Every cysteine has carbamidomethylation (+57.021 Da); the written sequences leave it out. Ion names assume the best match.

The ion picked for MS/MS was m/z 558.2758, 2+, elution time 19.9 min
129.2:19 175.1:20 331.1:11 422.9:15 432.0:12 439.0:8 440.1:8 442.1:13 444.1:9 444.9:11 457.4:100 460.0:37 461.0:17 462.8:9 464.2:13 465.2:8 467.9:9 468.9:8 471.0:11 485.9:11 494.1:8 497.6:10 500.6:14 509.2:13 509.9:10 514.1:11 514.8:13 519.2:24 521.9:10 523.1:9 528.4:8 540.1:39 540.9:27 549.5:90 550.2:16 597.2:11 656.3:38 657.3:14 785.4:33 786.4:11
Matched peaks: 175.1 is y1, 331.1 is b3, 442.1 is b4-H2O, 457.4 is y7++, 460.0 is b4, 514.8 is y8++, 519.2 is y4, 549.5 is precursor-H2O++, 597.2 is b5, 656.3 is y5, 657.3 is y5 13C, 785.4 is y6, 786.4 is y6 13C
Plausible peptides:
1) SDKEHSKER - high
Precursor mass error: +0.3 ppm | Share of listed intensity explained: 55% | Neutral mass: 1114.537 Da

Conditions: The sample was digested using trypsin. The experiment used HCD for fragmentation. Fragment m/z values are accurate only to about 0.5.